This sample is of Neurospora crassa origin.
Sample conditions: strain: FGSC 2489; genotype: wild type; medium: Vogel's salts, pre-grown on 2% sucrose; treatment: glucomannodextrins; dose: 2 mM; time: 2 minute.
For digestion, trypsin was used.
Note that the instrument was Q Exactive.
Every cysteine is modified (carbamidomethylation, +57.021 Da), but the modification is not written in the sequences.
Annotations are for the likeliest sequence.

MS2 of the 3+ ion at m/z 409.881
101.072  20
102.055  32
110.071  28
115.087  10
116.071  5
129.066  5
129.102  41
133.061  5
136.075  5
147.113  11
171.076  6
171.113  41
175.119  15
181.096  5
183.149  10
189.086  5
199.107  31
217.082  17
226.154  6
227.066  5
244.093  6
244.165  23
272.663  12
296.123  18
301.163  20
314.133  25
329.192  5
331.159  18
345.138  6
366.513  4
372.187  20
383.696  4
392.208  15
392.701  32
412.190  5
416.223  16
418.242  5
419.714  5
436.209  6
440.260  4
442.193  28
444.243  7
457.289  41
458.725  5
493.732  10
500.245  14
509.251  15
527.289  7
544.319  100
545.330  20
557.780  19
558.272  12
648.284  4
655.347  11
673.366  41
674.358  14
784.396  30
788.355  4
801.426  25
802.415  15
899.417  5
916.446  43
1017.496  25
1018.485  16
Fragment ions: 147.113 y1; 244.165 y2; 457.289 y4; 544.319 y5; 272.663 y5(2+); 673.366 y6; 801.426 y7; 916.446 y8; 458.725 y8(2+); 1017.496 y9; 509.251 y9(2+); 557.780 y10(2+); 372.187 y10(3+); 129.102 y1-H2O; 226.154 y2-H2O; 440.260 y4-NH3; 527.289 y5-NH3; 655.347 y6-H2O; 784.396 y7-NH3; 392.208 y7-H2O(2+); 392.701 y7-NH3(2+); 899.417 y8-NH3; 500.245 y9-H2O(2+); 183.149 a2; 171.113 int. PT-CO; 181.096 int. PT-H2O; 189.086 int. TD-CO; 199.107 int. PT; 217.082 int. TD; 244.093 int. DQ; 296.123 int. PTD-H2O; 301.163 int. SGR; 314.133 int. PTD; 345.138 int. TDQ; 442.193 int. PTDQ; 101.072 Imm-Q; 102.055 Imm-E
Candidate: IPTDQESGRPK 0.99
Modified residues: none; Elemental formula: C51H86N16O19; Intensity explained: 76%; Cleavages seen: 9 of 10; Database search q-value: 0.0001; Source protein: Nuclear localization sequence binding protein (NCU03092, Q7SCZ4); Residues: 315-325; Species: Neurospora crassa; Order not shown by the fragments: G8-R9